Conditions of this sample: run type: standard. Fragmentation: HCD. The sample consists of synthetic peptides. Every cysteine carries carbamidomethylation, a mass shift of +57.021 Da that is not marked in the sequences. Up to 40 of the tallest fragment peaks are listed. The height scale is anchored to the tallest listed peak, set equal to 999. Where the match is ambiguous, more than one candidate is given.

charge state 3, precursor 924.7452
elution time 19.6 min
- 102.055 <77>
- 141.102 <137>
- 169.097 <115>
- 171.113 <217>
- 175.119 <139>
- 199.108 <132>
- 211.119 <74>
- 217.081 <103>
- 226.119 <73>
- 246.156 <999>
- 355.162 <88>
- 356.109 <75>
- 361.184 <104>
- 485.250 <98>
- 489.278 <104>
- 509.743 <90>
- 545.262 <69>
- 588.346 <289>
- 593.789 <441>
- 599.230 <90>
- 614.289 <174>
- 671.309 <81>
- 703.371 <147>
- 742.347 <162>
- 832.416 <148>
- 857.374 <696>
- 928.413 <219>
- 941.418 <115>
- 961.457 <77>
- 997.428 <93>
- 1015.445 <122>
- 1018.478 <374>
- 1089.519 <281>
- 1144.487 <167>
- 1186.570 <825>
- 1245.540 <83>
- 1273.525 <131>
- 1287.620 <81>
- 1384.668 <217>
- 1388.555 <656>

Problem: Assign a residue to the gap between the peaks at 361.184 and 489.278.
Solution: The spacing of 128.094 matches lysine (K), whose residue mass is 128.095.

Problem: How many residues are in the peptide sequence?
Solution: Length: 26 residues.

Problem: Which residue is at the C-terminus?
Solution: R = arginine.

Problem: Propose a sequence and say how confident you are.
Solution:
- ARQEEGADASEEDPTPAGEEDVKDAR | 0.99

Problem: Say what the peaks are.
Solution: 175.119 (y1 +R), 246.156 (y2 +A), 361.184 (y3 +D), 489.278 (y4 +K), 588.346 (y5 +V), 703.371 (y6 +D), 832.416 (y7 +E), 961.457 (y8 +E), 1018.478 (y9 +G), 509.743 (y9(2+)), 1089.519 (y10 +A), 545.262 (y10(2+)), 1186.570 (y11 +P), 593.789 (y11(2+)), 1287.620 (y12 +T), 1384.668 (y13 +P), 485.250 (b4), 614.289 (b5 +E), 671.309 (b6 +G), 742.347 (b7 +A), 857.374 (b8 +D), 928.413 (b9 +A), 1015.445 (b10 +S), 1144.487 (b11 +E), 1273.525 (b12 +E), 1388.555 (b13 +D), 211.119 (b2-NH3), 997.428 (b10-H2O), 1245.540 (a12), 141.102 (PA-CO internal), 169.097 (PA internal), 171.113 (PT-CO internal), 199.108 (PT internal), 217.081 (SE internal), 226.119 (PAG internal), 355.162 (PAGE internal), 599.230 (PAGEED internal), 102.055 (immonium E)

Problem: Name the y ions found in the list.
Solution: y1, y2, y3, y4, y5, y6, y7, y8, y9, y10, y11, y12 and y13.

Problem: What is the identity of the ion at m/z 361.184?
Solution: For m/z 361.184, the assignment is y3: the last 3 residues (DAR), charge 1+.

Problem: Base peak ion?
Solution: Assignment for m/z 246.156: y2, i.e. the last 2 residues (AR), charge 1+.